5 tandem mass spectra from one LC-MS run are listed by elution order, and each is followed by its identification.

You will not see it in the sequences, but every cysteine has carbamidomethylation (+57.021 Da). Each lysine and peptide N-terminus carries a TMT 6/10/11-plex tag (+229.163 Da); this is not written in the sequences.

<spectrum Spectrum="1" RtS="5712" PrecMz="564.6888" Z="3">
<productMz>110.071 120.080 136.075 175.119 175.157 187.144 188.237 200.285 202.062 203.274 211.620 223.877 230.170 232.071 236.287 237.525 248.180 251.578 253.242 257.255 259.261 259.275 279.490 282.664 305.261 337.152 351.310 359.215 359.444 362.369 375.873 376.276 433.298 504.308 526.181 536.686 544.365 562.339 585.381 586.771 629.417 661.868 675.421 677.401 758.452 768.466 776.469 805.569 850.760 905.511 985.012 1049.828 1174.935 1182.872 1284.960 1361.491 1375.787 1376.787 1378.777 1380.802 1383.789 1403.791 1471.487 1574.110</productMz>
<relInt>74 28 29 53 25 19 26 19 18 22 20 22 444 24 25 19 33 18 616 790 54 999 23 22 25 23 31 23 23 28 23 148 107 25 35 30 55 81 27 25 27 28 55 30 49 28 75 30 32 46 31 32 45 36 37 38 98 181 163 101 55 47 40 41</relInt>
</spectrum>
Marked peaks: 230.17 = intact tag | 376.28 = y1 | 433.30 = y2 | 562.34 = y3 | 675.42 = y4 | 758.45 = y5-H2O | 776.47 = y5 | 905.51 = y6
Possible peptides:
1) SKLETLEGK (good, 90%)
Calculated mass: 1691.0438 Da | Bonds covered: 6 of 8

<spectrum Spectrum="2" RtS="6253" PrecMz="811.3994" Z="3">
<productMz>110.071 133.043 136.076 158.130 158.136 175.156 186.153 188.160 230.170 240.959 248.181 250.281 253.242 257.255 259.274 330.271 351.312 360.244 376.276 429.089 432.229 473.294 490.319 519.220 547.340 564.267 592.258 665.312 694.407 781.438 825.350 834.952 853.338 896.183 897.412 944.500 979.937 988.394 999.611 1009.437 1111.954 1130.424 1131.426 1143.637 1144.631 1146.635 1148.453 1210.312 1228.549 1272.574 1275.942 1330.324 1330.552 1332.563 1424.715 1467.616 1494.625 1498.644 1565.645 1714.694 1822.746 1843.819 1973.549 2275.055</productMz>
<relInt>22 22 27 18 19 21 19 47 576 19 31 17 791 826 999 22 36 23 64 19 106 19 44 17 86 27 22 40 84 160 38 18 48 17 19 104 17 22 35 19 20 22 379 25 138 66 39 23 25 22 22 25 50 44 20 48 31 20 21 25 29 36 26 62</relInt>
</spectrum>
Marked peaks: 133.04 = C(cam) immonium | 136.08 = Y immonium | 230.17 = intact tag | 376.28 = y1 | 432.23 = b2 | 473.29 = y2-NH3 | 490.32 = y2 | 547.34 = y3 | 564.27 = a3 | 592.26 = b3 | 694.41 = y4 | 781.44 = y5 | 853.34 = b5 | 944.50 = y6 | 1131.43 = b7
Possible peptides:
1) SDCTCYDKYSFGNK (firm, 99%)
Calculated mass: 2431.1757 Da | Bonds covered: 10 of 13

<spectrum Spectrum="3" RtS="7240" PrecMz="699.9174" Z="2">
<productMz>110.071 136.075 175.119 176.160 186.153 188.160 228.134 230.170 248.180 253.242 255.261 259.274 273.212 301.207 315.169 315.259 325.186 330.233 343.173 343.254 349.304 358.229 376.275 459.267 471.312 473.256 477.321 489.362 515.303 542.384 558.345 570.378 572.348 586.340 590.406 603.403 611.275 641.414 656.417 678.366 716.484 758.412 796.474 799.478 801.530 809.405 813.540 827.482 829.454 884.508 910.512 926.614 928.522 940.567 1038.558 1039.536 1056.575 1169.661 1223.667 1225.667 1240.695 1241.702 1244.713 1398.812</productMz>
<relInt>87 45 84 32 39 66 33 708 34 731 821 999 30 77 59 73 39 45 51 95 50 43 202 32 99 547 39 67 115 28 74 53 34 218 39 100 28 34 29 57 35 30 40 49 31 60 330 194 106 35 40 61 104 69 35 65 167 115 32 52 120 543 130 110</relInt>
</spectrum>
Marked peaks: 175.12 = y1 | 230.17 = intact tag | 315.26 = a1 | 343.17 = y4-NH3 | 343.25 = b1 | 459.27 = y5 | 471.31 = b2 | 542.38 = a3 | 570.38 = b3 | 572.35 = y6 | 641.41 = b4 | 758.41 = y8 | 827.48 = b6 | 829.45 = y9 | 910.51 = y10-H2O | 928.52 = y10 | 940.57 = b7 | 1038.56 = y11-H2O | 1056.58 = y11
Possible peptides:
1) LQVAGEIVGGAR (firm, 99%)
Calculated mass: 1397.8194 Da | Bonds covered: 7 of 11
Looks chimeric with: QDIPINIK/2 at m/z 699.94, with 376.28 = y1 | 473.26 = b2 | 489.36 = y2 | 586.34 = b3 | 603.40 = y3 | 716.48 = y4 | 796.47 = b5 | 813.54 = y5

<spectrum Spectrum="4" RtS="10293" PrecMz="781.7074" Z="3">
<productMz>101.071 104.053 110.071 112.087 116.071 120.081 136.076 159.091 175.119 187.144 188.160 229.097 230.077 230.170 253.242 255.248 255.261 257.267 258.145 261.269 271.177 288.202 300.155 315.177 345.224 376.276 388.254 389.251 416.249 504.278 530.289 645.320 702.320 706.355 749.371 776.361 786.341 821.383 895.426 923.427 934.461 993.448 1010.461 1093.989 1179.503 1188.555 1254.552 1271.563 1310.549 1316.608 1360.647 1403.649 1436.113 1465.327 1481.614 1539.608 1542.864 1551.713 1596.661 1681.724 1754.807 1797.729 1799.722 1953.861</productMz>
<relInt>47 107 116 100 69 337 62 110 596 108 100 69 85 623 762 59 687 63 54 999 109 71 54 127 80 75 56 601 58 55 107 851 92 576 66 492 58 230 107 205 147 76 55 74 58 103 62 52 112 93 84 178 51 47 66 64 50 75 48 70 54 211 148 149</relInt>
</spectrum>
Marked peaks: 101.07 = Q immonium | 104.05 = M immonium | 112.09 = R-NH3 immonium | 120.08 = F immonium | 159.09 = W immonium | 175.12 = y1 | 230.08 = int(ND) | 230.17 = intact tag | 271.18 = y2-NH3 | 288.20 = y2 | 300.16 = int(LDA) | 388.25 = a1 | 389.25 = y3 | 416.25 = b1 | 504.28 = y4 | 530.29 = b2 | 645.32 = b3 | 706.36 = y6 | 776.36 = b4 | 821.38 = y7 | 923.43 = b5 | 934.46 = y8 | 1010.46 = b6 | 1403.65 = y12-NH3
Possible peptides:
1) WNDMFSQDRLDAMDTLR (firm, 99%)
Calculated mass: 2342.0986 Da | Bonds covered: 13 of 16

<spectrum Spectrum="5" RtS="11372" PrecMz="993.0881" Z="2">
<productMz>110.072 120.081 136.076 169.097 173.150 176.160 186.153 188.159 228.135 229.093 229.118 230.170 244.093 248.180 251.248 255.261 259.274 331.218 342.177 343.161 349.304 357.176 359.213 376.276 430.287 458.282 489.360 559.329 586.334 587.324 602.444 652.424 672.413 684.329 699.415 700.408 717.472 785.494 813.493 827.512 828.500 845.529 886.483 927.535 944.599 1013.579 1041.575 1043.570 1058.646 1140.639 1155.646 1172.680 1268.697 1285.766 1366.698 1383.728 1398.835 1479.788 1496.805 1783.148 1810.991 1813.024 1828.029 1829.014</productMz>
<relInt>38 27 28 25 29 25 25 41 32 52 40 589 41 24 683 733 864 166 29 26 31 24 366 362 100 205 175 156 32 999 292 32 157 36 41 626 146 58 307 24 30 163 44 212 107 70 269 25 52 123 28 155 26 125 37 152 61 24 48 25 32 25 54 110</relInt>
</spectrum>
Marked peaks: 228.14 = int(IN) | 229.09 = int(NN) | 229.12 = int(VE) | 230.17 = intact tag | 244.09 = int(QD) | 331.22 = a1 | 342.18 = int(INN) | 343.16 = int(VQD) | 357.18 = int(QDL) | 359.21 = b1 | 376.28 = y1 | 430.29 = a2 | 458.28 = b2 | 489.36 = y2 | 559.33 = a3 | 587.32 = b3 | 602.44 = y3 | 672.41 = a4 | 700.41 = b4 | 717.47 = y4 | 785.49 = a5 | 813.49 = b5 | 827.51 = y5-H2O | 828.50 = y5-NH3 | 845.53 = y5 | 927.54 = b6 | 944.60 = y6 | 1013.58 = a7 | 1041.58 = b7 | 1058.65 = y7 | 1140.64 = b8 | 1172.68 = y8 | 1268.70 = b9 | 1285.77 = y9 | 1366.70 = b10-NH3 | 1383.73 = b10 | 1479.79 = b11-NH3 | 1496.81 = b11
Possible peptides:
1) EVEIINNVQDLLK (firm, 99%)
Calculated mass: 1984.1610 Da | Bonds covered: 12 of 12

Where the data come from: The sample was sourced from Mytilus galloprovincialis. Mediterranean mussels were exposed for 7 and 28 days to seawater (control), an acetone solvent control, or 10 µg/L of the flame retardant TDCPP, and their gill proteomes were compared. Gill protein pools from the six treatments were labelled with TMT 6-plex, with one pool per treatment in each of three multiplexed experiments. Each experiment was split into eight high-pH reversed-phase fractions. Digested with trypsin. MS instrument: LTQ Orbitrap Elite.